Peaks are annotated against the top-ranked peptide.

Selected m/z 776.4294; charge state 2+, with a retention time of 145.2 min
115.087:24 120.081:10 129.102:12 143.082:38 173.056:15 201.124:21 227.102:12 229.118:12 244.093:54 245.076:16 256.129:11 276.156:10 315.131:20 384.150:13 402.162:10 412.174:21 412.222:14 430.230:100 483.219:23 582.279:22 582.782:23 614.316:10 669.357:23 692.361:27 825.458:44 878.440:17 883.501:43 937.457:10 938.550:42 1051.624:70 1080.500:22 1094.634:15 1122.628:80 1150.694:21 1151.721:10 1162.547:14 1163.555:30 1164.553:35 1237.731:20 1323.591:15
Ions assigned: 115.09 -> int AA-CO; 143.08 -> int AA; 173.06 -> b2+; 244.09 -> b3+; 256.13 -> int PGT; 276.16 -> y3+; 315.13 -> b4+; 384.15 -> b5-H2O+; 402.16 -> b5+; 412.22 -> y5-H2O+; 430.23 -> y5+; 483.22 -> b6-H2O+; 614.32 -> b7+; 669.36 -> y8+; 825.46 -> y9+; 883.50 -> b9+; 938.55 -> y10+; 1051.62 -> y11+; 1094.63 -> a12+; 1122.63 -> b12+; 1150.69 -> y12+; 1237.73 -> y13+
Best hit: DGAASVLIRPAAPGTGV - almost certain
Theoretical neutral mass: 1550.8417 Da; Share of listed intensity explained: 68%; Bond coverage: 10 of 16; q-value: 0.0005; Peptide ends: one end was not made by the enzyme; Order not fixed by the main ion series: D1-G2, P10-A12, P13-G14, T15-V17

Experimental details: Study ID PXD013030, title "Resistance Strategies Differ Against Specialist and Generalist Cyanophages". Recorded for this sample: organism: Synechococcus; treatment: cyanophage infection. Digested with trypsin. Data were collected with HCD fragmentation on Q Exactive.